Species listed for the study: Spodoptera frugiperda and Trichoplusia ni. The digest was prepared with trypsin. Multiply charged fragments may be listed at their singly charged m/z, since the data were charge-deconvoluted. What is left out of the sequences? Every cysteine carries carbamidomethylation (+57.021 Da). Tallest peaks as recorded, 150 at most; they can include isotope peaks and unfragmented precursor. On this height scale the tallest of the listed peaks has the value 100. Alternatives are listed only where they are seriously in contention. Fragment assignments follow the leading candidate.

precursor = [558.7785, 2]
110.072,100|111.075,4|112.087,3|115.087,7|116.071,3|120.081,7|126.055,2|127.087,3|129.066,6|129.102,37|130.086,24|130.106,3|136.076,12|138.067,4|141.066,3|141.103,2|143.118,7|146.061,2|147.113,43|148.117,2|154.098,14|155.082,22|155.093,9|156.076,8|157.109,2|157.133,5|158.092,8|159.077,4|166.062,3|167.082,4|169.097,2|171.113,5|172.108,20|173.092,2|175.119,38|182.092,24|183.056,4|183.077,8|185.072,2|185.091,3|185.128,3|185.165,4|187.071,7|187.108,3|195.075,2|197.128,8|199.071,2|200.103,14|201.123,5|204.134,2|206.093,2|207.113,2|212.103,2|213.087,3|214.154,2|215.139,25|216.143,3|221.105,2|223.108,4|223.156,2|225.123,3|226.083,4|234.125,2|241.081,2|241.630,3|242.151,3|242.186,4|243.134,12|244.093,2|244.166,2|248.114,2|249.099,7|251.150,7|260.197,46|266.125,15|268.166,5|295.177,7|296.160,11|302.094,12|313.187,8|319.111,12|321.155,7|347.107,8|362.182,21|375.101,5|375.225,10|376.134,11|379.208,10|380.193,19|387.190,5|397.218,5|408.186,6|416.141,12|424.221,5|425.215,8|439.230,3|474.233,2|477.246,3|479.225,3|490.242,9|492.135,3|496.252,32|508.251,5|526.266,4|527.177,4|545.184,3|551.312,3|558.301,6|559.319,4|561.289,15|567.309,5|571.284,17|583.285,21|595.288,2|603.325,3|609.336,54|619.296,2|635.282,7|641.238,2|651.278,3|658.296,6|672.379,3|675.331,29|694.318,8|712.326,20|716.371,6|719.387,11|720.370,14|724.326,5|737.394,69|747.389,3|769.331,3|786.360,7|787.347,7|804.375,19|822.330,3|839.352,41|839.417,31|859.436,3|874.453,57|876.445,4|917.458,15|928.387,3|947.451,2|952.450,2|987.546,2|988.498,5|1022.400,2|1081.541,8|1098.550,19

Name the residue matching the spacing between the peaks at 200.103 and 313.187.
The residue mass of leucine or isoleucine (L/I) is 113.084, which matches the gap of 113.084.

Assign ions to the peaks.
129.102 is y1-H2O, 130.086 is y1-NH3, 130.106 is y1-H2O 13C, 147.113 is y1, 148.117 is y1 13C, 172.108 is a2, 182.092 is b2-H2O, 183.077 is b2-NH3, 200.103 is b2, 242.186 is y2-H2O, 260.197 is y2, 295.177 is b3-H2O, 296.160 is b3-NH3, 313.187 is b3, 375.225 is y3, 416.141 is NGED internal, 424.221 is b4-H2O, 561.289 is y5, 595.288 is b6-H2O, 675.331 is y6, 724.326 is b7-H2O, 786.360 is y7-H2O, 787.347 is y7-NH3, 804.375 is y7, 839.352 is b8-H2O, 917.458 is y8, 988.498 is y9

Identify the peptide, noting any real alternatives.
QALENGEDIK, confident, 99%

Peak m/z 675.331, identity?
For m/z 675.331, the assignment is y6: the last 6 residues (NGEDIK), charge 1+.

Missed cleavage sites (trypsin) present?
No missed sites.

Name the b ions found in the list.
b2 and b3.

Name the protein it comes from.
Protein polybromo-1 isoform X1 (LOC118270246, A0A9R0DVM1, Spodoptera frugiperda), residues 146 to 155; number of other genes with the same peptide: 1.